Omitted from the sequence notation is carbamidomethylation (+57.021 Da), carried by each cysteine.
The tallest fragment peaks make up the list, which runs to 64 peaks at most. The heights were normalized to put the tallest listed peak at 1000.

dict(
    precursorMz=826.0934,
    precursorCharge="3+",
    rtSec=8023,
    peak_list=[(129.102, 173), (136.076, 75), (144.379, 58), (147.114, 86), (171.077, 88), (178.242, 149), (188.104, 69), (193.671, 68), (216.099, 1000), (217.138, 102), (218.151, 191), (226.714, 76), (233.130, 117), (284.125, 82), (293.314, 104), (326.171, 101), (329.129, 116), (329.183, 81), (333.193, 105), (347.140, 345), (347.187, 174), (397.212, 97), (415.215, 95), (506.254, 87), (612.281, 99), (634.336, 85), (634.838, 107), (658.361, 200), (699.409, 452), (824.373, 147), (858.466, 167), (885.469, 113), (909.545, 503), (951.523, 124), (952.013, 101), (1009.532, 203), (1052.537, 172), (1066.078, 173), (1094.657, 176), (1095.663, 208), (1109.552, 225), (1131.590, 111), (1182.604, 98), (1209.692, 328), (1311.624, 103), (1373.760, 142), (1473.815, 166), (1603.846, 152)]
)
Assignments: 129.102 is y1-H2O, 136.076 is immonium Y, 147.114 is y1, 188.104 is a2, 216.099 is b2, 218.151 is y2, 329.129 is b3-H2O, 329.183 is y3-H2O, 347.140 is b3, 699.409 is y7, 858.466 is y16²⁺, 909.545 is y9, 951.523 is y18²⁺, 1094.657 is y11, 1095.663 is y11 M+1, 1209.692 is y12, 1473.815 is y14
Candidate: TNMIDSVIETYN(+0.98)GKPIPAAIEAK [98%]
Mods: deamidation on N12; Chemical formula: C109H178N26O37S; Calculated mass: 2475.2567 Da; Matched intensity: 53%; Cleavages seen: 11 of 22; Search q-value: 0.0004; Organism: Caenorhabditis elegans; Neutral mass: 2475.258 Da

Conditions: Species sampled: Caenorhabditis elegans. Enzymatic digestion was performed using trypsin. The fragmentation method was HCD, and the measurements were made on Orbitrap Fusion Lumos.